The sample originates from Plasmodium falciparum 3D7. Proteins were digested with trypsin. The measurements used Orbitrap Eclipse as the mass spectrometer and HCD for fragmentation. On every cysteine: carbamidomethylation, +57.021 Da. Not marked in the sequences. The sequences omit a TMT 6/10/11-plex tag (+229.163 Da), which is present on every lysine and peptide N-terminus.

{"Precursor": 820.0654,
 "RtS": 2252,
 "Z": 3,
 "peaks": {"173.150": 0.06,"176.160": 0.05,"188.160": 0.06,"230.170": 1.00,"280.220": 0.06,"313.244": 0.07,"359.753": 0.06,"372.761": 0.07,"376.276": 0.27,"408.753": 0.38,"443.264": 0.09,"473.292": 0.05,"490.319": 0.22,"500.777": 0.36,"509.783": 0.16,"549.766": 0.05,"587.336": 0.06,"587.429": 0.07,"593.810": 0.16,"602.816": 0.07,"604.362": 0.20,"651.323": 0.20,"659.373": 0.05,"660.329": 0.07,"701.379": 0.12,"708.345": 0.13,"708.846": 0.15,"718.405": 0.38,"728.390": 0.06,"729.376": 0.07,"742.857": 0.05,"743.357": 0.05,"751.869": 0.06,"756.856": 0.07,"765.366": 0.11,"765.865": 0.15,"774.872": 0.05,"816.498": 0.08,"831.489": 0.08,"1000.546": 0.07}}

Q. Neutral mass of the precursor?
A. The calculation (m/z − 1.00728) × 3 returns 2457.174 Da.

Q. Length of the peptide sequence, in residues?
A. 15 residues long.

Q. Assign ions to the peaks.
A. 376.276 y1, 490.319 y2, 604.362 y3, 718.405 y4, 831.489 y5, 587.429 b1, 816.498 b3, 408.753 b3 2+, 549.766 b5 2+, 473.292 y2-NH3, 587.336 y3-NH3, 701.379 y4-NH3, 443.264 b4-H3PO4 2+, 1000.546 b5-H3PO4, 500.777 b5-H3PO4 2+, 593.810 b7-H3PO4 2+, 651.323 b8-H3PO4 2+, 708.345 b9-H3PO4 2+, 765.366 b10-H3PO4 2+, 230.170 cleaved tag, 708.846 b9-H3PO4 2+ isotope, 765.865 b10-H3PO4 2+ isotope

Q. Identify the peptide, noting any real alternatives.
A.
1. KNDS[Phospho]DADDNNINNNK - near certain

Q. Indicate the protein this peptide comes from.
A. Sentrin-specific protease 2, putative (PF3D7_0801700, C0H4Y4), residues 129 to 143.